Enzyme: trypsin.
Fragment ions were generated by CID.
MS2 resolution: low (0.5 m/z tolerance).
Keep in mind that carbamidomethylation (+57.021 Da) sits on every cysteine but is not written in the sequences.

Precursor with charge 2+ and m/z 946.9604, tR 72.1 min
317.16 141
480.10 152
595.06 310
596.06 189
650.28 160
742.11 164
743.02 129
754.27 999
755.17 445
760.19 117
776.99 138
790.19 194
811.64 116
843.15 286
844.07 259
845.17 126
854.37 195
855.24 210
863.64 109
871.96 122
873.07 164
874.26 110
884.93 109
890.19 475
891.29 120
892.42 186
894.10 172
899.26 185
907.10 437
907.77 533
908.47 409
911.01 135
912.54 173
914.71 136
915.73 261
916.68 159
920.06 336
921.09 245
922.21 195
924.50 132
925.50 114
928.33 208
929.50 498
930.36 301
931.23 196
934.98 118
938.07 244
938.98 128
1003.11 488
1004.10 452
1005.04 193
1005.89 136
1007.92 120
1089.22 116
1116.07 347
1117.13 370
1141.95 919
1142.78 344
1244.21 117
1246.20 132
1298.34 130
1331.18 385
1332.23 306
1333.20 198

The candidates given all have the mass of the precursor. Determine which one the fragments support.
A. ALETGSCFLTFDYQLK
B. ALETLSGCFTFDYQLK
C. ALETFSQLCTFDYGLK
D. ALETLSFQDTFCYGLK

The answer is C.

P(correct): 0.99
Assigned peaks: 480.10 = y4 | 595.06 = y5 | 742.11 = y6 | 843.15 = y7 | 1003.11 = y8 | 1116.07 = y9 | 1244.21 = y10 | 1331.18 = y11 | 790.19 = y13 2+ | 776.99 = b7 | 890.19 = b8 | 1298.34 = b11 | 873.07 = b8-NH3 | 874.26 = b8-NH3 13C | 891.29 = b8 13C | 1332.23 = y11 13C